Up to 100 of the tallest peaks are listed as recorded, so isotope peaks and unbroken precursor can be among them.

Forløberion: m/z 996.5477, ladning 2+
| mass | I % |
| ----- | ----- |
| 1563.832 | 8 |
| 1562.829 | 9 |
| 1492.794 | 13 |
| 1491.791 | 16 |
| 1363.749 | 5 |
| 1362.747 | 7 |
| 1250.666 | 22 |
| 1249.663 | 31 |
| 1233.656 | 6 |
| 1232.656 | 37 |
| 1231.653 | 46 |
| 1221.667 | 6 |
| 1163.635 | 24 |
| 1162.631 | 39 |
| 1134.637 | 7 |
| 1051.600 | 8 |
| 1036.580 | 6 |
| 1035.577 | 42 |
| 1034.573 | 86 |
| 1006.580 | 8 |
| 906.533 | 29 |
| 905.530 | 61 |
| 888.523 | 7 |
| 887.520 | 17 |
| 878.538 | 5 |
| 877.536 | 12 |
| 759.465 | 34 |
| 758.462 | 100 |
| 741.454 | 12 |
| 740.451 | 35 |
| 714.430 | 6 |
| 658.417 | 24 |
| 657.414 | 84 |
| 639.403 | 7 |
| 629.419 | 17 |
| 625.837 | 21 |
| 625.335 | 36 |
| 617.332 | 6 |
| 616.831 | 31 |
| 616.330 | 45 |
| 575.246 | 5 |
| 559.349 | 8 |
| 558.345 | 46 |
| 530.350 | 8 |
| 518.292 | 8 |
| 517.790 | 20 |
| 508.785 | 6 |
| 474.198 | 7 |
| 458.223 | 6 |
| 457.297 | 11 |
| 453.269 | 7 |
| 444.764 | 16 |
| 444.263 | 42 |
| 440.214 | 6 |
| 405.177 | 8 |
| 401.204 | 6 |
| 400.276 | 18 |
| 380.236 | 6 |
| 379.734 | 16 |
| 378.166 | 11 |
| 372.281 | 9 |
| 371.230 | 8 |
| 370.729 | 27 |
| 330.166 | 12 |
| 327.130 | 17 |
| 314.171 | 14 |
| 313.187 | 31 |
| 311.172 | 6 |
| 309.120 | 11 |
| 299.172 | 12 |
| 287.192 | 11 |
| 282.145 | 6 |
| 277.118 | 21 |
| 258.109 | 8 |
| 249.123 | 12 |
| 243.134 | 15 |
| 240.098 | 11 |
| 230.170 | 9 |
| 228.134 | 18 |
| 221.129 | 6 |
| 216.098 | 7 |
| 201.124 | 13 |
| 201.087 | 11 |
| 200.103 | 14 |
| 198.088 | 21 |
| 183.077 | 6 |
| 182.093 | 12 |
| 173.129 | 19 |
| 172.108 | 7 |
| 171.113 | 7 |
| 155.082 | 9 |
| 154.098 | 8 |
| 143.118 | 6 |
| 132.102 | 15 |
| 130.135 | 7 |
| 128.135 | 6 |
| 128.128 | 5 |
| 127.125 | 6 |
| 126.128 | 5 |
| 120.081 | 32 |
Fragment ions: 132.102 y1, 287.192 b1, 400.276 b2, 457.297 b3, 558.345 b4, 657.414 b5, 758.462 b6, 905.530 b7, 1034.573 b8, 1162.631 b9, 1249.663 b10, 1362.747 b11, 1491.791 b12, 1562.829 b13, 313.187 y3-H2O, 314.171 y3-NH3, 639.403 b5-H2O, 740.451 b6-H2O, 887.520 b7-H2O, 1231.653 b10-H2O, 372.281 a2, 530.350 a4, 629.419 a5, 877.536 a7, 1006.580 a8, 1134.637 a9, 1221.667 a10, 143.118 internal IG-CO, 171.113 internal IG, 172.108 internal QA-CO, 173.129 internal TV-CO, 183.077 internal EA-H2O, 198.088 internal QS-H2O, 200.103 internal QA, 201.087 internal EA, 201.124 internal TV, 216.098 internal QS, 221.129 internal TF-CO, 228.134 internal VQ, 240.098 internal EQ-H2O, 243.134 internal IE, 249.123 internal TF, 258.109 internal EQ, 277.118 internal FE, 299.172 internal AVQ, 330.166 internal SIE, 371.230 internal IGTV, 378.166 internal TFE, 401.204 internal SIEA, 405.177 internal FEQ, 458.223 internal EQSI, 120.081 immonium F, 230.170 intact tag, 126.128 reporter, 127.125 reporter, 128.128 reporter, 128.135 reporter, 130.135 reporter, 559.349 b4 13C, 658.417 b5 13C, 741.454 b6-H2O 13C, 759.465 b6 13C, 878.538 a7 13C, 888.523 b7-H2O 13C, 906.533 b7 13C, 1035.577 b8 13C, 1036.580 b8 13C2, 1163.635 b9 13C, 1232.656 b10-H2O 13C, 1233.656 b10-H2O 13C2, 1250.666 b10 13C, 1363.749 b11 13C, 1492.794 b12 13C, 1563.832 b13 13C
Peptide call: [TMT6plex]-GIGTVTFEQSIEAVQAI
Probability correct: 0.99
Close rivals: none
Modifications: a TMT 6/10/11-plex tag on the N-terminus
Theoretical neutral mass: 1991.0778 Da
Backbone bonds with an ion: 14 of 16
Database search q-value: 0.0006
Organism: Homo sapiens
Specificity: one end was not made by the enzyme
Order taken from the database: V14-A16

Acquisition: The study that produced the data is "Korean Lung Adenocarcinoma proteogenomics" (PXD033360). Organism of origin: Homo sapiens. Experimental condition: material: lung tissue; clinical group: never-smoker lung adenocarcinoma without EGFR or ALK alteration; extract: tryptic peptides, high-pH reversed-phase fraction, global proteome; fraction: 10. The proteins were cleaved with trypsin. Instrument used: Q Exactive. Fragmentation used: HCD.